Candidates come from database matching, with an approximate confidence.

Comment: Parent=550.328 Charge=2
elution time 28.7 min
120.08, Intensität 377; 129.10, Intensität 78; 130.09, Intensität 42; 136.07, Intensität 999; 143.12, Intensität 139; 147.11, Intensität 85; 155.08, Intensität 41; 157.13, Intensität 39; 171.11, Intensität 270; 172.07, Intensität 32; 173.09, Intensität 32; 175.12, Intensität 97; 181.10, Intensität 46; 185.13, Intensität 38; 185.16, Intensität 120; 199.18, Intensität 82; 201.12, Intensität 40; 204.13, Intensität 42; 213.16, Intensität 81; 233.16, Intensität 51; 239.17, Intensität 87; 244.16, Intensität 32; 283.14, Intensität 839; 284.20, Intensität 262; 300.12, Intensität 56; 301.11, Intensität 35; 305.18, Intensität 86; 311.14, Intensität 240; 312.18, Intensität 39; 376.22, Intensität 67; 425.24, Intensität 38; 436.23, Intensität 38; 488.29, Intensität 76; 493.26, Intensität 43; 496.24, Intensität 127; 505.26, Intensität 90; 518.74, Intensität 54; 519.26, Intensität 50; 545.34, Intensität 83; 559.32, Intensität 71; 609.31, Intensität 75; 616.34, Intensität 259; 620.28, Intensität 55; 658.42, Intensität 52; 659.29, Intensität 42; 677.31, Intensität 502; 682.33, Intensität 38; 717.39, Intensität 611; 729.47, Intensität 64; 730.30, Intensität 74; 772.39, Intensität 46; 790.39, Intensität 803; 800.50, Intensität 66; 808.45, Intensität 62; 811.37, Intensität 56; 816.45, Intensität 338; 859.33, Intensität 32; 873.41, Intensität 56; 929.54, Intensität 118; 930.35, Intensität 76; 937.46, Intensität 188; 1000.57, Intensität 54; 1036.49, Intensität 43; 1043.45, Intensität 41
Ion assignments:
- y1 +K, 147.11
- y2 +G, 204.13
- y6, 488.29
- y7 +A, 559.32
- y8 +G, 616.34
- y9 +T, 717.39
- y10 +V, 816.45
- y11 +I, 929.54
- y12 +A, 1000.57
- b2 +VA, 171.11
- b3 +I, 284.20
- y1-H2O, 129.10
- y1-NH3, 130.09
- a2, 143.12
- internal GGG, 172.07
Assignment: VAIVTGAGGGLGK
Confidence: 99%
Lower-ranked matches: none close
Molecular formula: C48H86N14O15
Matched intensity: 28%
Bond coverage: 9 of 12
Stretches of unproven order: G8-L11

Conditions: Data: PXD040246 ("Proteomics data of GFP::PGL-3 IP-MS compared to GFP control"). Source organism: Caenorhabditis elegans. Immunoprecipitation-mass spectrometry was used to identify protein components of PGL granules in heat-stressed Caenorhabditis elegans embryos. GFP::PGL-3 was pulled down with GFP-Trap beads from extracts of embryos grown at 26 °C and compared with a GFP-only control pull-down. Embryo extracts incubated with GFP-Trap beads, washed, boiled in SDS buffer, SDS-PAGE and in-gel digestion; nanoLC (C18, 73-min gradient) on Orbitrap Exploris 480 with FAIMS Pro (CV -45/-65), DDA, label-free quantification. Recorded for this sample: material: embryos; treatment: heat stress (26 °C); extract: GFP-Trap immunoprecipitation. Protein digestion was performed with trypsin. Mass spectrometer: Orbitrap Exploris 480. Fragmentation method: HCD.